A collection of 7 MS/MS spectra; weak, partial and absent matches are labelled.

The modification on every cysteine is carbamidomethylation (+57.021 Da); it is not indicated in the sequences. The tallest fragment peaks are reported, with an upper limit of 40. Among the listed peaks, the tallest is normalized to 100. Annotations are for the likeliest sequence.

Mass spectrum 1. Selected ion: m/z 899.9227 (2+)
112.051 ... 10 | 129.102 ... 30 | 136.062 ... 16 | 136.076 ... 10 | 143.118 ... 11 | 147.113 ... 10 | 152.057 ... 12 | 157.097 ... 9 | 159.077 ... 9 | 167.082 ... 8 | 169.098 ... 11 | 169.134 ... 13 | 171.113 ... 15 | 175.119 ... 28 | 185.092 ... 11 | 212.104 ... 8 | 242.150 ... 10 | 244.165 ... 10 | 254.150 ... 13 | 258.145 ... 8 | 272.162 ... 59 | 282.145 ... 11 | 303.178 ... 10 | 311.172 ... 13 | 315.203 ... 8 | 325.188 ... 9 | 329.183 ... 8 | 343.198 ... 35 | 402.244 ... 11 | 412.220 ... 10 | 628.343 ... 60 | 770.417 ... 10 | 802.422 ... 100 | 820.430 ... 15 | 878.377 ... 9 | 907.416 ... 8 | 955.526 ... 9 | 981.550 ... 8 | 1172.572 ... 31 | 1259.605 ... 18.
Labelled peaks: 175.119 is y1, 303.178 is y2, 402.244 is y3, 628.343 is y5, 159.077 is b2, 272.162 is b3, 343.198 is b4, 1172.572 is y11-H3PO4, 1259.605 is y12-H3PO4, 254.150 is b3-H2O, 325.188 is b4-H2O, 244.165 is a3, 315.203 is a4, 143.118 is int GI-CO, 157.097 is int SP-CO, 167.082 is int SP-H2O, 171.113 is int GI, 185.092 is int SP, 242.150 is int GIA, 258.145 is int AVS, 136.076 is imm Y
Candidate: TGIAVSPSGGYT[+79.9663]PEVQR, probability 0.50; else TGIAVS[+79.9663]PSGGYTPEVQR, probability 0.25; else TGIAVSPS[+79.9663]GGYTPEVQR, probability 0.25
The peaks do not settle the modification site.

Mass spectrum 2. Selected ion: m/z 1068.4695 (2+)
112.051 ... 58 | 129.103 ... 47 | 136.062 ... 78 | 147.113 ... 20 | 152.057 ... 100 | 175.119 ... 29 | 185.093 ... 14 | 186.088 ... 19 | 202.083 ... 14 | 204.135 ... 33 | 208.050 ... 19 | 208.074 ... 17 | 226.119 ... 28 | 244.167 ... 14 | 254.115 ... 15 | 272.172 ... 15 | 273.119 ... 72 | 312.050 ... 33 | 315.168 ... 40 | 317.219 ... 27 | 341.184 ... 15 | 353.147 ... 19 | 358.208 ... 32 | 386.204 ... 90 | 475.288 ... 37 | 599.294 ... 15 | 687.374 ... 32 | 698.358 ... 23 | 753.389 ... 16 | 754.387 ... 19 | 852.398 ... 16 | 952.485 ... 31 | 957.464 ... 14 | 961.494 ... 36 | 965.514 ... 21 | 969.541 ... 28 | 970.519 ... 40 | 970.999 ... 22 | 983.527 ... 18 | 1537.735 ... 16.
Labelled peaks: nothing assigned
Candidate: none found

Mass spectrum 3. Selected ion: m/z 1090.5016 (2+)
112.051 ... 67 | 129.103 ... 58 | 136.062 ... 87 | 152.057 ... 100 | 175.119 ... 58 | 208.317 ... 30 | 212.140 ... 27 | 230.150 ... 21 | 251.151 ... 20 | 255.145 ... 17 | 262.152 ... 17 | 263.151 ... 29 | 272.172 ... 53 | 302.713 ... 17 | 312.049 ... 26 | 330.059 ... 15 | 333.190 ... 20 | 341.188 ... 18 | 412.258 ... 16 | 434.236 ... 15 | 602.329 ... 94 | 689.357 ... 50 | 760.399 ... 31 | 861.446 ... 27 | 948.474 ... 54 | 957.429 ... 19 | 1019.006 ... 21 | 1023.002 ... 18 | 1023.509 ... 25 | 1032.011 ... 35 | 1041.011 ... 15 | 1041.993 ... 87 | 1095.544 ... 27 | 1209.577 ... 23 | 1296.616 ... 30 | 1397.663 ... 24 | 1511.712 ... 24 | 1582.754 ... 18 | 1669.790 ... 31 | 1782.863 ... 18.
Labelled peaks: nothing assigned
Candidate: unknown

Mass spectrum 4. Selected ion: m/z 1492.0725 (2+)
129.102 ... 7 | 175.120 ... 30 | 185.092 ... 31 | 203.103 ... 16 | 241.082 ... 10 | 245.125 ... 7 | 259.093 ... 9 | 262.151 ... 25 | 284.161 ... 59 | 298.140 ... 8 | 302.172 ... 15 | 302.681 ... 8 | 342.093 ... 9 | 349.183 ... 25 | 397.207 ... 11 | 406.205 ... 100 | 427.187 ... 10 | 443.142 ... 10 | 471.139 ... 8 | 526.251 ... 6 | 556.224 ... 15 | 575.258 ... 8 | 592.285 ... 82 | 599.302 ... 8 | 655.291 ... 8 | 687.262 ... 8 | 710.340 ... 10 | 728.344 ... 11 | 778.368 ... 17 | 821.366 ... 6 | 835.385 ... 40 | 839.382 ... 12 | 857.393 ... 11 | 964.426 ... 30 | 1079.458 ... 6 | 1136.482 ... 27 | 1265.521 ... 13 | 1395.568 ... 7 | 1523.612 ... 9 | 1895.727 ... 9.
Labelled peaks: nothing assigned
Candidate: none found

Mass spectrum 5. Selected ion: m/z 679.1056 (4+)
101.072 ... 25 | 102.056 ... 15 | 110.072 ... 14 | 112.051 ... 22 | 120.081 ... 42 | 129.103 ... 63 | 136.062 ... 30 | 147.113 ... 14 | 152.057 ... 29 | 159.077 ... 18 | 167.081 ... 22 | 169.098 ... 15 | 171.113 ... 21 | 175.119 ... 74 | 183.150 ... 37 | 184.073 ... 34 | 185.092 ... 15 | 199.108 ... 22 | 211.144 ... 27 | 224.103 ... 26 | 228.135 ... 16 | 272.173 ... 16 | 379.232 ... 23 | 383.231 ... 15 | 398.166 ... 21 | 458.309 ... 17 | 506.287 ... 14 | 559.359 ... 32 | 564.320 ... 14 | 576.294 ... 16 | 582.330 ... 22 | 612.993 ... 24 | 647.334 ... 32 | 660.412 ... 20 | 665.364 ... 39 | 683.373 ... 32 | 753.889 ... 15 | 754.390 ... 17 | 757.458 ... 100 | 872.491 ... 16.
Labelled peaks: nothing assigned
Candidate: no peptide assigned

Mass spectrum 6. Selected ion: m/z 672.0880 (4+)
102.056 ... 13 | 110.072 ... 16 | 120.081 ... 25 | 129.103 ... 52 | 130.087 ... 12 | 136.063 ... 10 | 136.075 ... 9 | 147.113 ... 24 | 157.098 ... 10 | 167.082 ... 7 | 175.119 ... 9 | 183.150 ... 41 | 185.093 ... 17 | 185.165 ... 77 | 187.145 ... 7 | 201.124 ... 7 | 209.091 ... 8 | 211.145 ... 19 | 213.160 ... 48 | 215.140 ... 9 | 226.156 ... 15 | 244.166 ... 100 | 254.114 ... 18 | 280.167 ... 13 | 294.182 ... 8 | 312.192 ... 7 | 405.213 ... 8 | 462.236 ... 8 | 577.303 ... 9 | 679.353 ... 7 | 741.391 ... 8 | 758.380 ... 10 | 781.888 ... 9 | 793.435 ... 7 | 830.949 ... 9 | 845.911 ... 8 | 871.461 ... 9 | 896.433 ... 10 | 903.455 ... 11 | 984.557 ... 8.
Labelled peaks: nothing assigned
Candidate: no confident match

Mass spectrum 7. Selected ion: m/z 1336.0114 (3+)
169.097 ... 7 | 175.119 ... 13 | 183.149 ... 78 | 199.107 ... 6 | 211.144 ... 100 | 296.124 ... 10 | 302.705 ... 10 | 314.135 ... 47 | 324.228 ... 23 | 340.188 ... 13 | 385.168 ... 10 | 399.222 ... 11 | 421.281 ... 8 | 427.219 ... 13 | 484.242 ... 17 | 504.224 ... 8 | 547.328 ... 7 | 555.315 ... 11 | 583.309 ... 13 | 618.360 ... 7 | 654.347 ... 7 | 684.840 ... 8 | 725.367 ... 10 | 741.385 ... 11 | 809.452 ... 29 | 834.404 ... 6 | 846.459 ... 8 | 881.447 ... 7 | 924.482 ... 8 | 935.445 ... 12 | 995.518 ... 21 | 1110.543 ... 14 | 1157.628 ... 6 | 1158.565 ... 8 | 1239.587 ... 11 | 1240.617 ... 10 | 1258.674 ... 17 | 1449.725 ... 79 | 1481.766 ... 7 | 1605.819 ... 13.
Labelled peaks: nothing assigned
Candidate: no reliable match

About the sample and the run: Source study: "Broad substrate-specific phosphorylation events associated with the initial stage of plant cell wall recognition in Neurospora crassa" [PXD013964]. The sample was sourced from Neurospora crassa. The spectra were recorded on Q Exactive.